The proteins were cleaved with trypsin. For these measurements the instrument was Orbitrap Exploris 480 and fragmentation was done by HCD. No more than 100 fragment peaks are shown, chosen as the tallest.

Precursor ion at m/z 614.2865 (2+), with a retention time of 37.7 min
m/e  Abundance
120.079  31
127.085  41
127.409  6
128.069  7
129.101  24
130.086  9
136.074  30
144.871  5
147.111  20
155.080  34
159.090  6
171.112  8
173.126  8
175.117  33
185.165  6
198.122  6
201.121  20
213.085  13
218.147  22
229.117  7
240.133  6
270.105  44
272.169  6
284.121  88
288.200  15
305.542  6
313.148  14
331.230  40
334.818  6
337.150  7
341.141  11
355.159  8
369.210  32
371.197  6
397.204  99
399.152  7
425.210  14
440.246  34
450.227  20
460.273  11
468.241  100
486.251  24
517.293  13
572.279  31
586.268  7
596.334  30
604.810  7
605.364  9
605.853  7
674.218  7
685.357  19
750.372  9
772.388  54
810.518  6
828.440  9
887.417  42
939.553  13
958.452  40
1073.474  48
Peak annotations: 175.117: y1; 425.210: y3; 572.279: y4; 685.357: y5; 772.388: y6; 887.417: y7; 958.452: y8; 1073.474: y9; 155.080: b2; 270.105: b3; 341.141: b4; 127.085: a2; 313.148: a4; 284.121: internal-PDA; 120.079: Imm-F; 136.074: Imm-Y
Best hit: GPDADSLFSYR
Reliability: 0.99
Formula: C54H78N14O19; Monoisotopic mass: 1226.5568 Da; Matched intensity: 45%; Bond coverage: 8 of 10; Neutral mass: 1226.558 Da; Residues the ladder does not order: G1-P2, S9-Y10